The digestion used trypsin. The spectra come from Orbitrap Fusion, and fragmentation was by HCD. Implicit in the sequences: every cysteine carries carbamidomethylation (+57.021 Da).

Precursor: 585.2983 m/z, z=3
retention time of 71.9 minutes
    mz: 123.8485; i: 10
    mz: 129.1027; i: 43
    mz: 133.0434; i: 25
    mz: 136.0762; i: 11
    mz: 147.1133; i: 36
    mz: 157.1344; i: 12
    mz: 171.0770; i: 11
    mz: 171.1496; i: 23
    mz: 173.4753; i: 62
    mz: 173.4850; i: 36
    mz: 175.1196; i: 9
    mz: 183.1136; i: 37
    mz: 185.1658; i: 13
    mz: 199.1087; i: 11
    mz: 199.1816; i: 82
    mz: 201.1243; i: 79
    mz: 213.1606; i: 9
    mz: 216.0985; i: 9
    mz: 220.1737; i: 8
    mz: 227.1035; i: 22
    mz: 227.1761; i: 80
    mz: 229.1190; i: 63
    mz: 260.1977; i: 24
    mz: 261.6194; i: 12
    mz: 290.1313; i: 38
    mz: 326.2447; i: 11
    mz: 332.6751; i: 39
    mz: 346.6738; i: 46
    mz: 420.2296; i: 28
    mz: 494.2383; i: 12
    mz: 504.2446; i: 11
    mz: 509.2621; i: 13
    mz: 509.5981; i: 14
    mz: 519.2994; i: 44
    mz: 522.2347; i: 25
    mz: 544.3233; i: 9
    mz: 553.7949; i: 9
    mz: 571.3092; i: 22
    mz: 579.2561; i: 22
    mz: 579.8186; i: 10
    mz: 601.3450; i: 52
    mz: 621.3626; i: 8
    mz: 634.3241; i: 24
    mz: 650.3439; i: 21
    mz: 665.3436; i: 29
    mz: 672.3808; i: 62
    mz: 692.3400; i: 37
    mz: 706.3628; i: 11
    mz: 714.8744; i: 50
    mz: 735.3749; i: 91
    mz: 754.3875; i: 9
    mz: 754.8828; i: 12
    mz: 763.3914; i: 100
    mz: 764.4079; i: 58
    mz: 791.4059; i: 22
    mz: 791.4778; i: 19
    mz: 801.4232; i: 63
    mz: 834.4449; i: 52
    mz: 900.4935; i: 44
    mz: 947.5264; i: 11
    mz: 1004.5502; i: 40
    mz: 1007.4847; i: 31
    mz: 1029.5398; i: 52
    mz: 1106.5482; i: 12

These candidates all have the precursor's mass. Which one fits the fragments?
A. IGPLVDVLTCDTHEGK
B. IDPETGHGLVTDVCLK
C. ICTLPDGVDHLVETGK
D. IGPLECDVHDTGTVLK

IDPETGHGLVTDVCLK, labeled B. Ion types: b and y; matched: 1 for A, 13 for B, 1 for C and 2 for D.

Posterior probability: 0.99
Fragment annotation:
147.1133 y1
260.1977 y2
420.2296 y3
519.2994 y4
634.3241 y5
735.3749 y6
834.4449 y7
947.5264 y8
1004.5502 y9
571.3092 y10++
650.3439 y12++
763.3914 y14++
509.2621 y14+++
229.1190 b2
129.1027 y1-H2O
754.3875 y14-H2O++
754.8828 y14-NH3++
201.1243 a2
522.2347 internal PETGH
579.2561 internal PETGHG
133.0434 imm C(cam)
509.5981 y14+++ iso1